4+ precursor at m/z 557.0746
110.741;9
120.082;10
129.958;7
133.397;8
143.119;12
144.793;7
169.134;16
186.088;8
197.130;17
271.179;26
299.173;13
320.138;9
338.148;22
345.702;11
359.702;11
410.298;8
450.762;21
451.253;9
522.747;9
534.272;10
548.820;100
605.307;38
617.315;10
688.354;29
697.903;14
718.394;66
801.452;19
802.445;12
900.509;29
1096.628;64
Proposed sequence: EHAPVALLGAGIPVVIAHSFAR
Confidence in the match: very likely, 90%
Elemental formula: C103H165N29O26
Matched intensity: 81%
Backbone bonds with an ion: 10 of 21
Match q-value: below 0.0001
Observed mass: 2224.269 Da
Ion assignments:
110.741;9 (unknown)
120.082;10 (immonium F)
129.958;7 (unknown)
133.397;8 (unknown)
143.119;12 (unknown)
144.793;7 (unknown)
169.134;16 (PV-CO internal)
186.088;8 (GAG internal)
197.130;17 (PV internal)
271.179;26 (unknown)
299.173;13 (LGAG internal)
320.138;9 (b3-H2O)
338.148;22 (b3)
345.702;11 (unknown)
359.702;11 (b7^2)
410.298;8 (unknown)
450.762;21 (y8^2)
451.253;9 (unknown)
522.747;9 (unknown)
534.272;10 (b5)
548.820;100 (y10^2)
605.307;38 (b6)
617.315;10 (y5)
688.354;29 (y6)
697.903;14 (y14^2)
718.394;66 (b7)
801.452;19 (y7)
802.445;12 (unknown)
900.509;29 (y8)
1096.628;64 (y10)

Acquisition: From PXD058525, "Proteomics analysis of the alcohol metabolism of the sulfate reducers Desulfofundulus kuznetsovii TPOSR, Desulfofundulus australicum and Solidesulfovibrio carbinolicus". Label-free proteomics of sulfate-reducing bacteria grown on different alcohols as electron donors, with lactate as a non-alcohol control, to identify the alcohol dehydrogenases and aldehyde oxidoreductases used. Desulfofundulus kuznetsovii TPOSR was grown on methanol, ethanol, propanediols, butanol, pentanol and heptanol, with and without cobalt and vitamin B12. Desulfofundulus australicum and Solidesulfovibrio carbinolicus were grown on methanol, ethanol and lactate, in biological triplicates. The sample: material: cells; genotype: wild type; treatment: electron donor: methanol; dose: 20 mM; medium: sulfate basal medium with cobalt and vitamin B12; time: mid-exponential phase. Digestion: trypsin. Instrument: Orbitrap Exploris 480; fragmentation: HCD.